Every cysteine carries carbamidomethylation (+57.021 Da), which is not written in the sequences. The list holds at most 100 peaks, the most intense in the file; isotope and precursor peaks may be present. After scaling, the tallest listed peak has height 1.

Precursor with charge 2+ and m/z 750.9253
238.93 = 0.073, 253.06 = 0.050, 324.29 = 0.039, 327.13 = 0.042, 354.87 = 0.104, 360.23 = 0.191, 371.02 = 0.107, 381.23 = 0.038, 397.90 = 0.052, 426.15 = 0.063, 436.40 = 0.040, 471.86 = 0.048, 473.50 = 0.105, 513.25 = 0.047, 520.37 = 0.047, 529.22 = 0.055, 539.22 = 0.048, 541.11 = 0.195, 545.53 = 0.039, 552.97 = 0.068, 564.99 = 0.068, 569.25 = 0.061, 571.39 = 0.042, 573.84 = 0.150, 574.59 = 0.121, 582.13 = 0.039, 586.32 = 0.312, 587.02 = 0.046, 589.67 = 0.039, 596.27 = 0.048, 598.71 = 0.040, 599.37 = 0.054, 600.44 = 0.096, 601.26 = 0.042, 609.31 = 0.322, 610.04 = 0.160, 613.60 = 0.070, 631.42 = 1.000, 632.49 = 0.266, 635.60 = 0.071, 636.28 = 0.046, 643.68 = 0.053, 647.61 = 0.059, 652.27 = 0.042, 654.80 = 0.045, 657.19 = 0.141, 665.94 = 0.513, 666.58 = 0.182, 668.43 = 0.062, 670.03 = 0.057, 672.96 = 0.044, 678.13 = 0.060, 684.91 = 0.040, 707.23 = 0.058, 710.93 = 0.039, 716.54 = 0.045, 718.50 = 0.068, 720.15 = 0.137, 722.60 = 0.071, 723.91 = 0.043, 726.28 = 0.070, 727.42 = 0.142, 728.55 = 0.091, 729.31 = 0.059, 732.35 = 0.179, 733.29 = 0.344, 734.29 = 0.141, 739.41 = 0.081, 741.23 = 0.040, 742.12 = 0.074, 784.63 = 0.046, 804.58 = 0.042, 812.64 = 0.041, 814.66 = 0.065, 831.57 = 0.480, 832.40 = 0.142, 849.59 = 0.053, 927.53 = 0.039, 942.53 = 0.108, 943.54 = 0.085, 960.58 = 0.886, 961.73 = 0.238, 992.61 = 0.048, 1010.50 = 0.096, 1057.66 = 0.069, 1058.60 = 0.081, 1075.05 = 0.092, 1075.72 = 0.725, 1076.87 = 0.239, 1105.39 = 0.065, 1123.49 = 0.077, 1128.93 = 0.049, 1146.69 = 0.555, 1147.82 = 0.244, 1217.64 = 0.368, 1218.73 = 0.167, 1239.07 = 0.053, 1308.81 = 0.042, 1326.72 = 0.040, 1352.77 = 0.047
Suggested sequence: GILAADESIGTIGKR
Certainty: 99%
Mods: none
Elemental formula: C64H113N19O22
Precursor mass error: +3.5 ppm
Explained intensity: 58%
Bond coverage: 11 of 14
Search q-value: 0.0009
Measured neutral mass: 1499.836 Da
Order taken from the database: G1-I2, S8-I9, G13-K14
Marked peaks: 360.23 = y3 | 473.50 = y4 | 513.25 = a6 | 573.84 = y11(2+) | 600.44 = y12-H2O(2+) | 609.31 = y12(2+) | 631.42 = y6 | 632.49 = y6 M+1 | 652.27 = b7-H2O | 665.94 = y13(2+) | 727.42 = y7-NH3 | 739.41 = b8-H2O | 831.57 = y8 | 832.40 = y8 M+1 | 927.53 = b10 | 942.53 = y9-H2O | 960.58 = y9 | 961.73 = y9 M+1 | 1010.50 = b11-H2O | 1057.66 = y10-H2O | 1058.60 = y10-NH3 | 1075.72 = y10 | 1076.87 = y10 M+1 | 1146.69 = y11 | 1147.82 = y11 M+1 | 1217.64 = y12 | 1218.73 = y12 M+1 | 1308.81 = b14-H2O | 1326.72 = b14

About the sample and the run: The sample: organism: Thraustochytrium sp; strain: ATCC 26185; material: cells; treatment: NaCl 0 g/L. Proteolytic enzyme: trypsin. Fragmented using CID. Fragment masses are of low resolution, good to about 0.5 m/z.